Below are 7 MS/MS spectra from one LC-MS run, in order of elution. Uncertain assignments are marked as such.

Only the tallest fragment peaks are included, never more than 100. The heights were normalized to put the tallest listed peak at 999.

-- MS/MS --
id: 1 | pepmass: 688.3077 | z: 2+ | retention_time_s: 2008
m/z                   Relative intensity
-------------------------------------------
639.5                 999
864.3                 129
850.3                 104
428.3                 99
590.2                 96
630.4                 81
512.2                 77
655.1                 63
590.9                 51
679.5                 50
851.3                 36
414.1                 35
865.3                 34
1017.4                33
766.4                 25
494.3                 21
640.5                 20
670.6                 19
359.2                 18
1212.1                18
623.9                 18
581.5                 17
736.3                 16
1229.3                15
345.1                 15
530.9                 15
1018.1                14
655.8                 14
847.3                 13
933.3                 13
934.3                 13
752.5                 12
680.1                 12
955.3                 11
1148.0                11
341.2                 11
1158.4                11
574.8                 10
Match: KVMS(ph)PLQS(ph)PTK [0.98]
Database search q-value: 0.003
Protein: Pleckstrin homology domain-containing family A member 7 (Plekha7, Q3UIL6)
Position in protein: 897-907
Measured neutral mass: 1374.601 Da
Ion assignments:
ion	m/z
y4-H3PO4	414.1
b4-H3PO4	428.3
y4-H2O	494.3
y4	512.2
parent-H3PO4++	639.5
y6-H3PO4	655.1
parent-H2O++	679.5
b7-H3PO4	766.4
y7	850.3
y7 iso1	851.3
b7	864.3
b7 iso1	865.3
b8-H3PO4	933.3
y8	1017.4

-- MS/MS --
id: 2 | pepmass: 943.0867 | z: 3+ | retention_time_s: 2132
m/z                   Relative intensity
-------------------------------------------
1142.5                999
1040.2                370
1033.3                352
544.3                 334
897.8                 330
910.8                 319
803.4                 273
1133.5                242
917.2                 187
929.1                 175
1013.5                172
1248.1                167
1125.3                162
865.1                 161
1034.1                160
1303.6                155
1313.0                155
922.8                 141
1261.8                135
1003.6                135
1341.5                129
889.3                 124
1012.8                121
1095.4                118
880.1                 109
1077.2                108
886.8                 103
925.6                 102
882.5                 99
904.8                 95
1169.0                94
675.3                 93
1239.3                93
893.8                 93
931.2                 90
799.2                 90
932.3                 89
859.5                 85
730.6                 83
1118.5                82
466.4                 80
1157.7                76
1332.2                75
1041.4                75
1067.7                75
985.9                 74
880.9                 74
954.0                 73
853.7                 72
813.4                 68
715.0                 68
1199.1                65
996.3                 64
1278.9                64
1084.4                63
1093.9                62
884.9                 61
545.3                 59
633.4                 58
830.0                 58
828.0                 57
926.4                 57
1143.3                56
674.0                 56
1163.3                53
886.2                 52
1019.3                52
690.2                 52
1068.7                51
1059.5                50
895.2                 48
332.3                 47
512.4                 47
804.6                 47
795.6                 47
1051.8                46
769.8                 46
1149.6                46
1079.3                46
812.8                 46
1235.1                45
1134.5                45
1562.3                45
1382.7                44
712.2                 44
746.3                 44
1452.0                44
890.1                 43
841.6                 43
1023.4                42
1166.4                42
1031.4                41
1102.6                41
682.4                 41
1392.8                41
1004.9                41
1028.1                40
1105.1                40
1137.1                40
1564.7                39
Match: SEGTT(ph)PEKNAASQQDAVTEGAMPAATGK [0.55] / S(ph)EGTTPEKNAASQQDAVTEGAMPAATGK [0.20] / SEGT(ph)TPEKNAASQQDAVTEGAMPAATGK [0.20]
Protein: Myb-binding protein 1A (Mybbp1a, Q7TPV4)
Position in protein: 1187-1214
Measured neutral mass: 2826.238 Da
Ion assignments, assuming the first:
ion	m/z
y6	544.3
y6 iso1	545.3
y7	675.3
b16-H3PO4++	799.2
y9	803.4
y9 iso1	804.6
b17-NH3++ or b17-H2O++	889.3
b17++	897.8
parent-H3PO4+++	910.8
a9	996.3
b19++	1012.8
b21-H3PO4++	1028.1
y11	1033.3
y11 iso1	1034.1
b21++	1077.2
b22-H3PO4++	1093.9
b10	1095.4
b22-H2O++	1133.5
b22++	1142.5
b11	1166.4
b25++	1261.8
b26-H2O++	1303.6
b26++	1313.0
b27++	1341.5

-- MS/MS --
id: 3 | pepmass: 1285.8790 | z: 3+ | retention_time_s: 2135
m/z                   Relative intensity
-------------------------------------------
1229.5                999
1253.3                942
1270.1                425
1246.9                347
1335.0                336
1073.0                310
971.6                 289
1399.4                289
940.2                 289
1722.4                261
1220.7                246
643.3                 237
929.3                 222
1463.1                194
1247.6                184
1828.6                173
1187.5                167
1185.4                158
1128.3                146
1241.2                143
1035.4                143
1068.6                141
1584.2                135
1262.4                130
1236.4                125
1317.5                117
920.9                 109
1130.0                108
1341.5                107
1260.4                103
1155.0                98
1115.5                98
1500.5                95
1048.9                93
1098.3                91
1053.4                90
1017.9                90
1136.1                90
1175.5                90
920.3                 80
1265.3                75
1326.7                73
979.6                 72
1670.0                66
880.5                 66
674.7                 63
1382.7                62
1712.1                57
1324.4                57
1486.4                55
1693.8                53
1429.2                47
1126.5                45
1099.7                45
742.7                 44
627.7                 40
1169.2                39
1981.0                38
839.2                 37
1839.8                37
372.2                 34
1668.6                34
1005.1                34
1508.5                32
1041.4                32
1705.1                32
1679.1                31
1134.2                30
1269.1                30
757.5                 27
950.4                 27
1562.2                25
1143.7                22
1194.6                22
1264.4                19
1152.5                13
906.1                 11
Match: QADVADQQTTELPAENGETENQS(ph)PASEEEKEAKSD [0.85]
Protein: Non-histone chromosomal protein HMG-14 (Hmgn1, P18608)
Position in protein: 62-96
Measured neutral mass: 3854.615 Da
Ion assignments:
ion	m/z
b8-NH3	839.2
y16-H3PO4++	880.5
y16++ or a9	929.3
y18-H2O++	1035.4
b10-NH3	1041.4
y19++	1073.0
y20++	1130.0
b22++ or y21-H2O++	1185.4
b11	1187.5
y21++	1194.6
parent-H3PO4+++	1253.3
b24++	1317.5
y24++	1335.0
y25++	1399.4
y27++	1500.5
b31-H3PO4++	1670.0
b16-H2O	1693.8
b32-H3PO4++	1705.1
y33++	1828.6
y16-H2O	1839.8
b19-H2O	1981.0

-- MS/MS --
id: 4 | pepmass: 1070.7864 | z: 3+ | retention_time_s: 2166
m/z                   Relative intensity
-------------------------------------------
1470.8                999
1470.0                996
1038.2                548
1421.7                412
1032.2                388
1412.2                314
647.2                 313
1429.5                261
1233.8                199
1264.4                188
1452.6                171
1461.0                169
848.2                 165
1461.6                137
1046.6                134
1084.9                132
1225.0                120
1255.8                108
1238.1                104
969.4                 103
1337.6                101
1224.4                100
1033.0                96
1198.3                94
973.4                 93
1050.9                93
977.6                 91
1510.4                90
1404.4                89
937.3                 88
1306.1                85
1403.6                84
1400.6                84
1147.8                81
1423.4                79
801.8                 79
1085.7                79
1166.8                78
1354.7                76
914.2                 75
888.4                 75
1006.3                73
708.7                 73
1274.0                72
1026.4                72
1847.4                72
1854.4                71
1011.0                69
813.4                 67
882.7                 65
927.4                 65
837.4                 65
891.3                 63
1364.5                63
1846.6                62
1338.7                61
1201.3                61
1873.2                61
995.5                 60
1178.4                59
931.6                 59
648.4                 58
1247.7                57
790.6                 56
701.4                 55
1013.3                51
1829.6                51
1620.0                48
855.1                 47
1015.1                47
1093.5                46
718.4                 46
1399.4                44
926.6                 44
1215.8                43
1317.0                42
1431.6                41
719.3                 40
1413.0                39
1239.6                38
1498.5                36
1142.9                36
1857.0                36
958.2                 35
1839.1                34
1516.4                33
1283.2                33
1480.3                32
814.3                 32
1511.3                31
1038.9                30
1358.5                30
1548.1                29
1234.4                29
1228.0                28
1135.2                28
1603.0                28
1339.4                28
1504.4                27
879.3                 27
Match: AAKPC(cam)PTEAS(ph)PPAASPSGDSS(ph)PPATAPYDPR [0.85] / AAKPC(cam)PTEAS(ph)PPAASPSGDS(ph)SPPATAPYDPR [0.05]
Protein: Zinc finger CCCH domain-containing protein 4 (Zc3h4, Q6ZPZ3)
Position in protein: 1095-1125
Measured neutral mass: 3209.337 Da
Ion assignments, assuming the first:
ion	m/z
y5	647.2
y5 iso1	648.4
y6	718.4
b17-H3PO4++	801.8
b8-H2O	837.4
y16++	848.2
y17++	891.3
b20-H3PO4++	931.6
b19++	937.3
y9-H2O	969.4
b10-H3PO4	995.5
b21-H3PO4++	1015.1
parent-H3PO4+++	1038.2
y21-NH3++ or y21-H2O++	1050.9
b10	1093.5
b24-H3PO4++	1147.8
b25-H3PO4++	1198.3
b26-H3PO4++	1233.8
b25-H2O++	1238.1
b13	1358.5
b28-H2O++	1403.6
b28++	1412.2
b14	1429.5
b29-H2O++	1461.0
b29++	1470.0
y28++	1470.8
y14	1510.4
y14 iso1	1511.3

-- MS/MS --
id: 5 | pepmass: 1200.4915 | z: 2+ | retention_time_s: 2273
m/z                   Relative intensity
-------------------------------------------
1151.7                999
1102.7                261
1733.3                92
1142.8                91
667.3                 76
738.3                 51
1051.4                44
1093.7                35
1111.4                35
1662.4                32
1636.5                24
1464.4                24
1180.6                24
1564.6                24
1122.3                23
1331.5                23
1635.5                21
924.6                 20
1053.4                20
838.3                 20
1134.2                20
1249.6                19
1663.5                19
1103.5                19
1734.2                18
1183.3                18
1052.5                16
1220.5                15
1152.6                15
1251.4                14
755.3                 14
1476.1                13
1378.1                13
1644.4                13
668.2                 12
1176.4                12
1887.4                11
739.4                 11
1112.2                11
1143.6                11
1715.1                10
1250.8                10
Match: GLEALRDT(ph)DES(ph)EGEAPGPSGPR [0.90]
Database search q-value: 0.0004
Protein: EZH inhibitory protein (Ezhip, B1B0V2)
Position in protein: 10-31
Measured neutral mass: 2398.968 Da
Ion assignments:
ion	m/z
y7	667.3
y7 iso1	668.2
b8-H3PO4	838.3
y10	924.6
b9	1051.4
b9 iso1	1052.5
y11	1053.4
y12-H3PO4	1122.3
parent-H3PO4++	1151.7
b10	1180.6
y13-H3PO4	1251.4
y13-H2O	1331.5
y14	1464.4
b14-H3PO4	1564.6
b15-H3PO4	1635.5
b15-H3PO4 iso1	1636.5
b15	1733.3
b15 iso1	1734.2

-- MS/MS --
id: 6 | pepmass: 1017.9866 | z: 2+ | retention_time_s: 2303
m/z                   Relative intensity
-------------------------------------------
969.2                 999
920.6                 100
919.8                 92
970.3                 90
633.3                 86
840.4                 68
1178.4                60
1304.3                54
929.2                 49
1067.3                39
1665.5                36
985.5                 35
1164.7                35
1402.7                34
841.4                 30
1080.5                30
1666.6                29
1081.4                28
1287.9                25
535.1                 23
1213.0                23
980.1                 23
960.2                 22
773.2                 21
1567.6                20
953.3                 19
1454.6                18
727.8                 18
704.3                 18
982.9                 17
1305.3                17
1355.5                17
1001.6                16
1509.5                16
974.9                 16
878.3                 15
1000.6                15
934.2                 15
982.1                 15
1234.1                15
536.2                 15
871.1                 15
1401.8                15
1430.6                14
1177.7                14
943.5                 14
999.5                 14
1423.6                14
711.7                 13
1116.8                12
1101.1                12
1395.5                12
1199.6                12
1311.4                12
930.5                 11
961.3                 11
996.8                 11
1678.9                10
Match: ILQEKLDQPVS(ph)APPS(ph)PR [0.99]
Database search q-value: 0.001
Protein: Coiled-coil domain-containing protein 6 (Ccdc6, D3YZP9)
Position in protein: 223-239
Measured neutral mass: 2033.959 Da
Ion assignments:
ion	m/z
y5-H3PO4	535.1
y5	633.3
y7-H3PO4	773.2
b7	840.4
b7 iso1	841.4
parent-H3PO4++	969.2
y9	1067.3
b10	1164.7
y10-NH3	1178.4
b13-H3PO4	1401.8
b12	1402.7
b15-H3PO4	1665.5
b15-H3PO4 iso1	1666.6

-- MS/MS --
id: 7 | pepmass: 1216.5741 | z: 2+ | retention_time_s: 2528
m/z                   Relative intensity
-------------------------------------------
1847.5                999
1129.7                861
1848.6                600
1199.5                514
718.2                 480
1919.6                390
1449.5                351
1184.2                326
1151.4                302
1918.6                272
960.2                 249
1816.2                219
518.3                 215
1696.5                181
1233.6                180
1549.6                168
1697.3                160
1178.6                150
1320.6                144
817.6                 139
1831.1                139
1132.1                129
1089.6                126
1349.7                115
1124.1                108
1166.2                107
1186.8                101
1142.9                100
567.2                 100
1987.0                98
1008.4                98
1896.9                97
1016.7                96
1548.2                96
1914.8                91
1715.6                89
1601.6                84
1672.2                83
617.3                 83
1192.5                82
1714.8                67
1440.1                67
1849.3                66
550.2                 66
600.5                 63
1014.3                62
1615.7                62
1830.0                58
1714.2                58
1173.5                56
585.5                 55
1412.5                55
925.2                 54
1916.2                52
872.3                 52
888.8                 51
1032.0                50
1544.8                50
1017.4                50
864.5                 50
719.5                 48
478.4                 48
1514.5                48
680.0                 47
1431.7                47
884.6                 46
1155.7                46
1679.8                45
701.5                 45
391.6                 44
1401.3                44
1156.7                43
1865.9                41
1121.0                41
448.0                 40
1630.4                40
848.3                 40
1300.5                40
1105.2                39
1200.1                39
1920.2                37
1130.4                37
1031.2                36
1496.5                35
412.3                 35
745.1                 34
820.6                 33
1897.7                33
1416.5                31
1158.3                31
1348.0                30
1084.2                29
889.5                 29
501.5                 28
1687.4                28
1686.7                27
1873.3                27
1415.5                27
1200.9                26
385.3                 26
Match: SSPEIAPSDVTDESEAVTVAGNEK [0.99]
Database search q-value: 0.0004
Protein: Epidermal growth factor receptor substrate 15 (Eps15, P42567)
Position in protein: 561-584
Measured neutral mass: 2431.134 Da
Ion assignments:
ion	m/z
y5	518.3
b6-H2O	567.2
y6	617.3
y7	718.2
y8	817.6
y19++	960.2
y20++	1016.7
y10	1017.4
y22++	1129.7
b12	1199.5
y12	1233.6
a13	1300.5
b14	1415.5
y14-H2O	1431.7
y14	1449.5
b16	1615.7
a17	1686.7
b17-H2O	1696.5
b17	1714.8
b17 iso1	1715.6
y18	1847.5
y18 iso1	1848.6
b19-H2O	1896.9
b19	1914.8
y19	1918.6

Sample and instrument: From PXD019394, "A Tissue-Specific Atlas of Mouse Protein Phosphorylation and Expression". The biological source of the sample is Mus musculus. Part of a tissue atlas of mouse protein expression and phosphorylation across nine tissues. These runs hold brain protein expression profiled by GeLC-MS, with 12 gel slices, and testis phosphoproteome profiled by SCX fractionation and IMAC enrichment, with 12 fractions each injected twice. Experimental condition: run type: fraction series; material: testis; extract: phosphopeptides, SCX-IMAC enrichment; fraction: 6. Proteins were digested with trypsin. The peptide ions were fragmented by CID; the mass spectrometer was LTQ Orbitrap. Fragments were measured at unit resolution, so match them within 0.5 m/z.